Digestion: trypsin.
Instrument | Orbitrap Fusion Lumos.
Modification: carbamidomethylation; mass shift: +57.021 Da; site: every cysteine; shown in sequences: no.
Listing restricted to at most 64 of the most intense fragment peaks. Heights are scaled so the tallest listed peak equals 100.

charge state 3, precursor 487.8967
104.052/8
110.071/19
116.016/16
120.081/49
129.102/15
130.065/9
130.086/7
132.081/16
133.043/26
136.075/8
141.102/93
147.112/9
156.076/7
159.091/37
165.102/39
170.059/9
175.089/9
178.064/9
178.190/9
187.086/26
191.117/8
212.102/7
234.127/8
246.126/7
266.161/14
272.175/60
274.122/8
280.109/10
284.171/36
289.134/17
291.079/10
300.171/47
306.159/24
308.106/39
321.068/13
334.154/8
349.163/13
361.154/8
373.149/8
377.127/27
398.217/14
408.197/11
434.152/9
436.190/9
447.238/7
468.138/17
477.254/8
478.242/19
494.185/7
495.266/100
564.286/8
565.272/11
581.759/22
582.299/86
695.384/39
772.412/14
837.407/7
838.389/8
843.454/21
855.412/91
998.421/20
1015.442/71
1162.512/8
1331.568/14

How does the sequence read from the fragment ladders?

The uncharged mass of the precursor at m/z 487.8967 (3+) is 1460.668 Da.

The y ladder begins at 19.018 (water plus a proton) and is read from the C-terminus:
y1 147.112: +128.094 = K
y2 284.171: +137.059 = H
y3 398.217: +114.046 = N
y4 495.266: +97.049 = P
y5 582.299: +87.033 = S
y6 695.384: +113.085 = L/I
y7 855.412: +160.028 = C(+57.02)
y8 1015.442: +160.030 = C(+57.02)
y9 1162.512: +147.070 = F
Remaining mass between the last y ion and MH+: 299.16 = a gap, perhaps L/I + W

b ladder, starting at 1.007 for a proton, read from the N-terminus:
b2 300.171: +299.164 = a gap, perhaps L/I + W
b3 447.238: +147.067 = F

Partial sequence: (299.164 Da)FCCLSPNHK. Mass does not tell L from I, so L stands for either.

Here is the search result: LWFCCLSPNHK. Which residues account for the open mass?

LW accounts for the 299.164 gap (calc. 299.163).
Calculated mass 1460.669 Da; observed 1460.668 Da.

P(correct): 0.99
Fragment annotation: [(110.07, "immonium H"), (120.08, "immonium F"), (129.10, "y1-H2O"), (130.09, "y1-NH3"), (133.04, "immonium C(cam)"), (147.11, "y1"), (159.09, "immonium W"), (212.10, "int(PN)"), (246.13, "int(CL-CO)"), (266.16, "y2-H2O"), (272.18, "a2"), (274.12, "int(CL)"), (280.11, "int(FC-CO)"), (284.17, "y2"), (300.17, "b2"), (306.16, "int(WF-CO)"), (308.11, "int(FC)"), (321.07, "int(CC)"), (334.15, "int(WF)"), (349.16, "int(PNH)"), (361.15, "int(CLS)"), (398.22, "y3"), (434.15, "int(CCL)"), (436.19, "int(SPNH)"), (447.24, "b3"), (468.14, "int(FCC)"), (477.25, "y4-H2O"), (478.24, "y4-NH3"), (494.19, "int(WFC)"), (495.27, "y4"), (564.29, "y5-H2O"), (565.27, "y5-NH3"), (581.76, "y9 2+"), (582.30, "y5"), (695.38, "y6"), (837.41, "y7-H2O"), (838.39, "y7-NH3"), (855.41, "y7"), (998.42, "y8-NH3"), (1015.44, "y8"), (1162.51, "y9"), (1331.57, "y10-NH3")]